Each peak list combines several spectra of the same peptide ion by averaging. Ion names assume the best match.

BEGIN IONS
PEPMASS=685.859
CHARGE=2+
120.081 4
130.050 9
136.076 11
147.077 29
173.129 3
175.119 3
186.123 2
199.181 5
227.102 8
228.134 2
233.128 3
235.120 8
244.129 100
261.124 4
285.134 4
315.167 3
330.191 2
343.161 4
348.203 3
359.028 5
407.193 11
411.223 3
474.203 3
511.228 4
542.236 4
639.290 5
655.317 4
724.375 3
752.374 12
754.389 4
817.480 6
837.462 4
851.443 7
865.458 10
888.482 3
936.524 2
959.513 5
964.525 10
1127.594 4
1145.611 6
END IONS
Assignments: immonium F (120.081), y(1)-NH3 (130.050), immonium Y (136.076), y(1) (147.077), y(2)-NH3 (227.102), internal YP-CO (233.128), internal PH (235.120), y(2) (244.129), internal YP (261.124), internal HF (285.134), b(3)-H2O (330.191), b(3) (348.203), y(3) (407.193), internal PHFE (511.228), internal HFEQ (542.236), internal PHFEQ (639.290), a(6) (724.375), b(6) (752.374), a(7) (837.462), b(7) (865.458), a(8) (936.524), b(8) (964.525), b(9) (1127.594)
What it could be:
1. LPHFEQLVYPQ, 0.99
Mods: none; Monoisotopic mass: 1369.7030 Da; Explained intensity: 78%; Protein: Thiosulfate sulfurtransferase YnjE (ynjE, P78067); Residues: 139-149

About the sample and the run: Sample organism: Escherichia coli. Acquired with HCD fragmentation.